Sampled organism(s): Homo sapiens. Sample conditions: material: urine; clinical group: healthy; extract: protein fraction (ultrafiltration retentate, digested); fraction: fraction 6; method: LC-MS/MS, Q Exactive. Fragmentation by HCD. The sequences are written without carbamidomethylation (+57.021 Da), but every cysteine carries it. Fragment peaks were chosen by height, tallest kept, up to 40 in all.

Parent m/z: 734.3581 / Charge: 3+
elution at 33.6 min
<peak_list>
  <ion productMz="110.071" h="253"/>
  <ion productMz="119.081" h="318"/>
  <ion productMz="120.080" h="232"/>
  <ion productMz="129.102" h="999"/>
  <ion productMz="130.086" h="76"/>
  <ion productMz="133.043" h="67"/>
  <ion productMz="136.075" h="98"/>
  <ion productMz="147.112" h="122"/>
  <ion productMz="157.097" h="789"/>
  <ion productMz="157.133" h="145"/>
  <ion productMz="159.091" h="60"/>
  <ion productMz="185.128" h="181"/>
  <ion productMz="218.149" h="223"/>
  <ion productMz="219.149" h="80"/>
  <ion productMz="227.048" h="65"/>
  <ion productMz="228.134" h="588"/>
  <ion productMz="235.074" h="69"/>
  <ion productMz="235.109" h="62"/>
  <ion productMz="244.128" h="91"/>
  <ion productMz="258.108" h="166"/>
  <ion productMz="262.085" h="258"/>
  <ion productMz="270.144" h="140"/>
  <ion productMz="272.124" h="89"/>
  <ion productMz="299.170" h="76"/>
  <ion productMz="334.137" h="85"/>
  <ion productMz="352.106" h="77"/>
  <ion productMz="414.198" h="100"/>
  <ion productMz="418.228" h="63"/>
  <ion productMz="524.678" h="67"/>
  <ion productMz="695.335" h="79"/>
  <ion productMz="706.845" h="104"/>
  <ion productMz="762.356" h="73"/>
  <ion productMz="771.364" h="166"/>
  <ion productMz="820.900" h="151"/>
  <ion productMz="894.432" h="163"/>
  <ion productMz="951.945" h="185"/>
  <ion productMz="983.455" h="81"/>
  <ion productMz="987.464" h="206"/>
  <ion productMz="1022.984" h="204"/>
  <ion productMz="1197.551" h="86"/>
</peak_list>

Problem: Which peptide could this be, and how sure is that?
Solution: (+43.01)-LAADFVESKDVCKNYAEAK
Conf.: near certain

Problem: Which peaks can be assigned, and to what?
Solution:
* 120.080 = immonium F
* 129.102 = a1
* 130.086 = y1-17
* 133.043 = immonium C(cam)
* 136.075 = immonium Y
* 147.112 = y1
* 157.097 = b1
* 218.149 = y2
* 228.134 = b2
* 235.109 = int(YA)
* 244.128 = int(KD)
* 258.108 = int(AAD)
* 272.124 = int(AEA)
* 299.170 = b3
* 334.137 = int(ADF)
* 414.198 = b4
* 418.228 = y4
* 695.335 = y6
* 706.845 = y12^2
* 762.356 = y13-18^2
* 771.364 = y13^2
* 820.900 = y14^2
* 894.432 = y15^2
* 951.945 = y16^2
* 983.455 = y8
* 987.464 = y17^2
* 1022.984 = y18^2
* 1197.551 = y10

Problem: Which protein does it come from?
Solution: Albumin (ALB, P02768), residues 329 to 347.

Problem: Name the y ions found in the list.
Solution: y1, y2, y4, y6, y8, y10, y12, y13, y14, y15, y16, y17 and y18.

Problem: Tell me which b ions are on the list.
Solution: b1, b2, b3 and b4.

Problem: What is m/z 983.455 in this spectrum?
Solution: The signal at m/z 983.455 corresponds to y8, namely the last 8 residues (CKNYAEAK), charge 1+.